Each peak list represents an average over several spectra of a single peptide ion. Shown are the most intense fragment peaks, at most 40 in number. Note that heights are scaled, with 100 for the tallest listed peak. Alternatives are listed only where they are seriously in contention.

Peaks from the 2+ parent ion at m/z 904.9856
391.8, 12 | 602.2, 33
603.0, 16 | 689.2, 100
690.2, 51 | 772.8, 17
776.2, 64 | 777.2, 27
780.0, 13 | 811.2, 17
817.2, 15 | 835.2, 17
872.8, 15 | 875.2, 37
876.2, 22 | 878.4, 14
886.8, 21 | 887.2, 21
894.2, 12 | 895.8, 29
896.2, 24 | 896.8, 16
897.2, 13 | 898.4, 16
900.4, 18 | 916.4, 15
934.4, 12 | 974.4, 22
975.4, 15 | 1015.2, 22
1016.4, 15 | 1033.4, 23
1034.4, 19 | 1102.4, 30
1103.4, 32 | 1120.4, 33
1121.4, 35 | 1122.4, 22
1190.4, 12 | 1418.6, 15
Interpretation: LTESGSLFVVSSPLSTGK
Assignment confidence: good, 90%
Other possibilities: none close
PTMs: none
Formula: C80H133N19O28
Intensity explained: 62%
Peak assignments: 689.2 is y7; 776.2 is y8; 690.2 is y7 13C; 875.2 is y9; 1121.4 is y11; 602.2 is y6; 1120.4 is b11; 1102.4 is b11-H2O; 895.8 is parent-H2O 2+; 777.2 is y8 13C; 1033.4 is b10; 974.4 is y10; 1122.4 is y11 13C; 876.2 is y9 13C; 835.2 is b8; 817.2 is b8-H2O; 916.4 is b9-H2O; 975.4 is y10 13C; 934.4 is b9

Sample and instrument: Sample source (organism): Danio rerio. Fragmentation by CID. Fragment tolerance: 0.5 m/z.